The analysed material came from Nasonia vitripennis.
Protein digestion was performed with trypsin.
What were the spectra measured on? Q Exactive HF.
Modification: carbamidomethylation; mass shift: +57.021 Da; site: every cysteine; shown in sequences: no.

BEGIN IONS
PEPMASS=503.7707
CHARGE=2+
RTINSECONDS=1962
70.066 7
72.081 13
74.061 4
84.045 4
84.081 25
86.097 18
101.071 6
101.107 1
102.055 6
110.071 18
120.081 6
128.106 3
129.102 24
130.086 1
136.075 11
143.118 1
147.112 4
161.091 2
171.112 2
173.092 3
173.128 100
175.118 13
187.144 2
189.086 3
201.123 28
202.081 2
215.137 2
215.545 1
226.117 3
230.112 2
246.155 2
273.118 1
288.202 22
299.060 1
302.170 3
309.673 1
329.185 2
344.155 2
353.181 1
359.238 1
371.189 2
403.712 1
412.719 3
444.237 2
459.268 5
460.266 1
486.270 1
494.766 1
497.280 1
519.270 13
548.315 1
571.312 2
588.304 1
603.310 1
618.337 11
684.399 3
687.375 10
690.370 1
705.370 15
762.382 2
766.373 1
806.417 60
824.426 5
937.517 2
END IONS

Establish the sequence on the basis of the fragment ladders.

For the precursor at m/z 503.7707 in charge state 2+, the neutral mass is 1005.527 Da.

The y series is read from the C-terminus and starts from water plus a proton (19.018):
y1 175.118: +156.100 = R
y2 246.155: +71.037 = A
y3 359.238: +113.083 = L/I
y4 519.270: +160.032 = C(+57.02)
y5 618.337: +99.067 = V
y6 705.370: +87.033 = S
y7 806.417: +101.047 = T
From the final y ion to the whole peptide (MH+): 200.12 = possibly L/I + S, or T + V

b ions in order from the N-terminus, measured from a proton (1.007):
b2 201.123: +200.116 = possibly L/I + S, or T + V
b3 302.170: +101.047 = T

Putting the steps together: [200.116 Da]TSVCLAR. This is not a full sequence. L = Leu or Ile.

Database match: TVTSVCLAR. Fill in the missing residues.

200.116: TV, 200.116 by calculation
Calculated mass 1005.528 Da; observed 1005.527 Da.

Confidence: secure
Identified fragments: 173.128 (a2), 806.417 (y7), 201.123 (b2), 86.097 (L/I immonium), 705.370 (y6), 519.270 (y4), 175.118 (y1), 72.081 (V immonium), 618.337 (y5), 74.061 (a1), 302.170 (b3), 189.086 (internal TS), 444.237 (y8-H2O++), 161.091 (internal TS-CO), 371.189 (b4-H2O), 246.155 (y2), 309.673 (y5++), 403.712 (y7++), 359.238 (y3), 494.766 (parent-H2O++)